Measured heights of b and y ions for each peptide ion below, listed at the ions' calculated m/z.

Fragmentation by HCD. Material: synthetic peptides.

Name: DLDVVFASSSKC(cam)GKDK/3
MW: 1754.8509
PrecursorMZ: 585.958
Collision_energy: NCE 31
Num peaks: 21
147.113 16 y1
229.118 30 b2
262.140 6 y2
344.145 42 b3
443.214 9 b4
447.256 2 y4
455.227 3 y8(2+)
498.743 6 y9(2+)
534.261 14 y10(2+)
607.287 4 y5
607.795 57 y11(2+)
657.330 67 y12(2+)
689.350 5 b6
706.864 26 y13(2+)
735.382 4 y6
764.377 100 y14(2+)
822.414 6 y7
909.446 6 y8
996.478 12 y9
1067.515 13 y10
1214.583 7 y11

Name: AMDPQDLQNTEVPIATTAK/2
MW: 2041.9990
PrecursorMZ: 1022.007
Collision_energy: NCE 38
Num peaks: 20
147.113 11 y1
203.085 6 b2
218.150 13 y2
318.112 9 b3
319.198 20 y3
415.165 2 b4
420.245 28 y4
491.282 33 y5
543.223 4 b5
604.366 4 y6
658.250 3 b6
701.419 100 y7
771.334 5 b7
800.488 11 y8
899.393 2 b8
929.530 5 y9
1030.578 7 y10
1144.621 8 y11
1272.679 4 y12
1385.763 1 y13

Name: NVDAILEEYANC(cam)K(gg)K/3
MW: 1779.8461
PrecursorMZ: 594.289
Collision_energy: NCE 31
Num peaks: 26
147.113 21 y1
214.119 59 b2
329.146 18 b3
367.684 7 y5(2+)
389.251 20 y2
400.183 26 b4
449.216 11 y6(2+)
513.267 19 b5
513.737 8 y7(2+)
549.281 35 y3
578.259 12 y8(2+)
626.351 4 b6
634.801 54 y9(2+)
663.324 71 y4
691.343 15 y10(2+)
726.861 11 y11(2+)
734.361 100 y5
755.393 7 b7
784.375 32 y12(2+)
833.909 5 y13(2+)
884.436 4 b8
897.425 86 y6
1026.467 68 y7
1155.510 70 y8
1268.594 41 y9
1381.678 3 y10

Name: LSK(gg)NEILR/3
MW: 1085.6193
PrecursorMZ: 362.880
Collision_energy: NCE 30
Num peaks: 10
175.119 48 y1
201.123 15 b2
201.147 3 y3(2+)
288.203 100 y2
401.287 45 y3
443.261 4 b3
443.759 4 y6(2+)
530.330 28 y4
644.373 47 y5
686.347 6 b5